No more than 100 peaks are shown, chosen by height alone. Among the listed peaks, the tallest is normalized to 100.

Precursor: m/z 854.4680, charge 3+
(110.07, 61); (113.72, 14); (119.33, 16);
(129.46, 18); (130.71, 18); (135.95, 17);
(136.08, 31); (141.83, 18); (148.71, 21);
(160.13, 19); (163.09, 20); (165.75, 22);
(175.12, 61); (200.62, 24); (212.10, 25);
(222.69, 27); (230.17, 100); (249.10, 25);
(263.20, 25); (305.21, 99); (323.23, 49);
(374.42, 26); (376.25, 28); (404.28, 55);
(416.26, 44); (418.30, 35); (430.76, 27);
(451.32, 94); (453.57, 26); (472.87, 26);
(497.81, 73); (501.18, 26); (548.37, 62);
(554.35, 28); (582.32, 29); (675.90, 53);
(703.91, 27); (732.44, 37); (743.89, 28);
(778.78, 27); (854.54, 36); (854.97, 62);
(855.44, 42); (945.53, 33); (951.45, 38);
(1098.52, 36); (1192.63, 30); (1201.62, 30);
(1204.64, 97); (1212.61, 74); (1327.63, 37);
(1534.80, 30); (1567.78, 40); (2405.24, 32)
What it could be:
- (tmtpro)-AK(tmtpro)ADIQDIFYQEDQIR (high, 99%)
Elemental formula: C102[13C]14H183N25[15N]4O35; Calculated monoisotopic mass: 2560.3782 Da; Error: +1.5 ppm; Share of listed intensity explained: 27%; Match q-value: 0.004; Protein match: Small ribosomal subunit protein mS23 (Mrps23, Q8VE22); Location: 56-71; Organism: Mus musculus; Order taken from the database: K2-D4, Q6-D7, Y10-D13, Q14-I15
Peak labels: 136.08 [immonium Y]; 175.12 [y1]; 305.21 [whole tag]; 376.25 [b1]; 416.26 [y3]; 497.81 [b4++]; 554.35 [b5++]; 675.90 [b7++]; 732.44 [b8++]; 951.45 [y7]; 1098.52 [y8]; 1567.78 [y12]

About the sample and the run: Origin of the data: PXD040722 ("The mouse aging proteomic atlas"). Sample source (organism): Mus musculus. Experimental condition: strain: C57BL/6J; genotype: wild type; mixed in run: ages 6, 15, 24 and 30 months. Peptides were produced with trypsin as the protease. The spectra were recorded on Orbitrap Fusion Lumos.